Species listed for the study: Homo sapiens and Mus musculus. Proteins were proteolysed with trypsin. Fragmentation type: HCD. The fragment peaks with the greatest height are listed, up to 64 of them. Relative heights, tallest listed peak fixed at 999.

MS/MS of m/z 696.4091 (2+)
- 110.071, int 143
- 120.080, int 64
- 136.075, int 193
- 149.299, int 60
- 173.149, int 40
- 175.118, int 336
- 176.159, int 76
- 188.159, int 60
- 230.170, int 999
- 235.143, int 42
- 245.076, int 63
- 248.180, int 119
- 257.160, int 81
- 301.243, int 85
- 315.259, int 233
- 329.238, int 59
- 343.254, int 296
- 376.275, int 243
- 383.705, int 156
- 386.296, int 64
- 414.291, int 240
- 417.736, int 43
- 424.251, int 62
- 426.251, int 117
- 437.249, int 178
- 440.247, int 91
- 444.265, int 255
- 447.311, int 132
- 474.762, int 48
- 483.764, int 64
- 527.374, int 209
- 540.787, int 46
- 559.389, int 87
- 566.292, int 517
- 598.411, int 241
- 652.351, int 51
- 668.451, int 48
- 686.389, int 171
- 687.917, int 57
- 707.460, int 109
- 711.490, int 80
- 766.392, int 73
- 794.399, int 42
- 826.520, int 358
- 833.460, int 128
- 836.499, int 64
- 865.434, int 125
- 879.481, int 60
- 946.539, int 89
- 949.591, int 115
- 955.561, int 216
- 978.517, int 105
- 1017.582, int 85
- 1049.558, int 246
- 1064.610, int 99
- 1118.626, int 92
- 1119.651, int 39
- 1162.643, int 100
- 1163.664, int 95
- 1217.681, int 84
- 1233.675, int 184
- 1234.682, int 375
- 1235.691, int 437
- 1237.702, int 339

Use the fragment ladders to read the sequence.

The neutral mass is 1390.804 Da for the 2+ precursor at m/z 696.4091.

y series, C-terminal end first, starting from the mass of water plus a proton (19.018):
y1 175.118: +156.100 = R
y3 437.249: +262.131 = a gap that fits V + Y (order open)
y4 566.292: +129.043 = E
y6 794.399: +228.107 = a gap that fits D + L/I, or E + V, or M + P (order open)
y7 865.434: +71.035 = A
y8 978.517: +113.083 = L/I
y9 1049.558: +71.041 = A
From the last y ion to the whole peptide (MH+): 342.25 = L/I with the terminal +229.16

b series, read from the N-terminus, starting from a proton (1.007):
b1 343.254: +342.247 = L/I with the terminal +229.16
b2 414.291: +71.037 = A
b3 527.374: +113.083 = L/I
b4 598.411: +71.037 = A
b5 711.490: +113.079 = L/I
b6 826.520: +115.030 = D
b7 955.561: +129.041 = E
b8 1118.626: +163.065 = Y
(MH+ - H2O) less the final b ion: 255.17 = a gap that fits R + V (order open)

Joining the ladders at b 1118.626 and y 175.118: 99.07 = V

This spectrum was matched to [+229.1629]-LALALDEYVR, which has a computed mass of 1390.802 Da. These steps cannot tell L from I.

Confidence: 0.99
Assignments:
136.08: immonium Y
175.12: y1
230.17: cleaved tag
245.08: internal DE
257.16: y2-NH3
315.26: a1
343.25: b1
386.30: a2
414.29: b2
437.25: y3
527.37: b3
566.29: y4
598.41: b4
711.49: b5
794.40: y6
826.52: b6
865.43: y7
955.56: b7
978.52: y8
1049.56: y9
1118.63: b8